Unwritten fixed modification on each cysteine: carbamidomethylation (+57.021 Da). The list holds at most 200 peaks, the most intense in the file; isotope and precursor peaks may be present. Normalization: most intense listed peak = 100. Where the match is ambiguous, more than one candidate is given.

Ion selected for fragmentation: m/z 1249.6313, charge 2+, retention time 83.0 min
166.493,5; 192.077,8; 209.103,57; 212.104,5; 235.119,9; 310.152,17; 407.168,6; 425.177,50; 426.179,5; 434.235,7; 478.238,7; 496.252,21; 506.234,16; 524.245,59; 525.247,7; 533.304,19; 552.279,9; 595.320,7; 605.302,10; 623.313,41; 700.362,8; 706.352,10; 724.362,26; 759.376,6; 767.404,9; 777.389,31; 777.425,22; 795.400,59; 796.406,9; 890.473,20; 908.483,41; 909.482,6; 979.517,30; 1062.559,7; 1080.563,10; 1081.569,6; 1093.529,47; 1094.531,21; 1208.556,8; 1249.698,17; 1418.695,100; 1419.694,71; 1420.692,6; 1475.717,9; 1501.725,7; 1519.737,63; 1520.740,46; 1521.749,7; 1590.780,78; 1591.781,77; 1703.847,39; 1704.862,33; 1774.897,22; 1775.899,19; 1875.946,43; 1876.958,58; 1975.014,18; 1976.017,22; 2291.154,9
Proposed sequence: AHTDVVTAIATPIDNSDMIVTASR, probability 0.99
Mass error: -0.1 ppm
Intensity explained: 94%
Bond coverage: 15 of 23
Protein: Guanine nucleotide-binding protein subunit beta-like protein (KK1_023814, A0A151TK95)
Residues: 13-36
Residues whose order the peaks leave open: A1-H2, P12-I13, N15-D17, M18-I19, T21-R24
Explained peaks:
| m/z | ion |
|---|---|
| 209.10 | b2 |
| 310.15 | b3 |
| 407.17 | b4-H2O |
| 425.18 | b4 |
| 426.18 | b4 M+1 |
| 434.24 | y4 |
| 496.25 | a5 |
| 506.23 | b5-H2O |
| 524.25 | b5 |
| 525.25 | b5 M+1 |
| 533.30 | y5 |
| 595.32 | a6 |
| 605.30 | b6-H2O |
| 623.31 | b6 |
| 706.35 | b7-H2O |
| 724.36 | b7 |
| 767.40 | a8 |
| 777.39 | b8-H2O |
| 777.43 | y7 |
| 795.40 | b8 |
| 796.41 | b8 M+1 |
| 890.47 | b9-H2O |
| 908.48 | b9 |
| 909.48 | b9 M+1 |
| 979.52 | b10 |
| 1062.56 | b11-H2O |
| 1080.56 | b11 |
| 1081.57 | b11 M+1 |
| 1093.53 | y10 |
| 1094.53 | y10 M+1 |
| 1208.56 | y11 |
| 1418.70 | y13 |
| 1419.69 | y13 M+1 |
| 1420.69 | y13 M+2 |
| 1501.73 | y14-H2O |
| 1519.74 | y14 |
| 1520.74 | y14 M+1 |
| 1521.75 | y14 M+2 |
| 1590.78 | y15 |
| 1591.78 | y15 M+1 |
| 1703.85 | y16 |
| 1704.86 | y16 M+1 |
| 1774.90 | y17 |
| 1775.90 | y17 M+1 |
| 1875.95 | y18 |
| 1876.96 | y18 M+1 |
| 1975.01 | y19 |
| 1976.02 | y19 M+1 |

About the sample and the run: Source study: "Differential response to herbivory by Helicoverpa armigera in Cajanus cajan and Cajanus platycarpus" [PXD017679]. The sample material stems from Cajanus cajan. Leaf protein extraction, FASP digestion with trypsin, C18 stage-tip cleanup, LC-MS/MS on Q Exactive HF. Sample details: material: leaf. The digest was prepared with trypsin. What were the spectra measured on? Q Exactive HF.